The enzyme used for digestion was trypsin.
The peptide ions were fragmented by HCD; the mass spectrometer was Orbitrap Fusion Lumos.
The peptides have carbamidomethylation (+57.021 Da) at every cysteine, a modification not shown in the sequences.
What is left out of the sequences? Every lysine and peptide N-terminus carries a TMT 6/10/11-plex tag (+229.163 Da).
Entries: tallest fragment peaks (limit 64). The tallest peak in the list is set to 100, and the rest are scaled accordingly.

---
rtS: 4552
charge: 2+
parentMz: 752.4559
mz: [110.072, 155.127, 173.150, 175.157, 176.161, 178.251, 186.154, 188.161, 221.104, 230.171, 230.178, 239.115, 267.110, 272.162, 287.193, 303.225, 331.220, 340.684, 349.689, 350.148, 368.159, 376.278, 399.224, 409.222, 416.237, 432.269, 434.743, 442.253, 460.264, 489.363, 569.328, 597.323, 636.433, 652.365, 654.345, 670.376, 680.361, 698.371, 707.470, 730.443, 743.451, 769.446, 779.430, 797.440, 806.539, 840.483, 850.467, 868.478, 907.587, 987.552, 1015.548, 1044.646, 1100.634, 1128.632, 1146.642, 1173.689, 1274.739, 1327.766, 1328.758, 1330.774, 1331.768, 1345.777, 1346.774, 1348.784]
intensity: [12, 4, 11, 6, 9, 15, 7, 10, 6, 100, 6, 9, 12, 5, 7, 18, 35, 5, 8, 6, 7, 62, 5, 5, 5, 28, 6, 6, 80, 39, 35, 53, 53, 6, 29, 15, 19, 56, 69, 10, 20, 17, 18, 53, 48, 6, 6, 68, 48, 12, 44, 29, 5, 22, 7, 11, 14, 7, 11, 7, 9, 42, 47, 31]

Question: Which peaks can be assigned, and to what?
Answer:
y_1: 376.278
y_2: 489.363
y_3: 636.433
y_4: 707.470
y_5: 806.539
y_6: 907.587
y_7: 1044.646
y_8: 1173.689
b_1: 331.220
b_2: 460.264
b_3: 597.323
b_4: 698.371
b_4++: 349.689
b_5: 797.440
b_5++: 399.224
b_6: 868.478
b_6++: 434.743
b_7: 1015.548
b_8: 1128.632
b_2-H2O: 442.253
b_4-H2O: 680.361
b_4-H2O++: 340.684
b_5-H2O: 779.430
b_6-H2O: 850.467
a_1: 303.225
a_2: 432.269
a_3: 569.328
a_4: 670.376
a_5: 769.446
a_6: 840.483
a_7: 987.552
a_8: 1100.634
prec-H2O++: 743.451
internal HT-H2O: 221.104
internal HT: 239.115
internal EH: 267.110
internal TVA: 272.162
internal EHT-H2O: 350.148
internal EHT: 368.159
internal HTVA: 409.222
imm H: 110.072
intact tag: 230.171

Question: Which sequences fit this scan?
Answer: TEHTVAFLK
Certainty: 99%

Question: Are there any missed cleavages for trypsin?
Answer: It has none.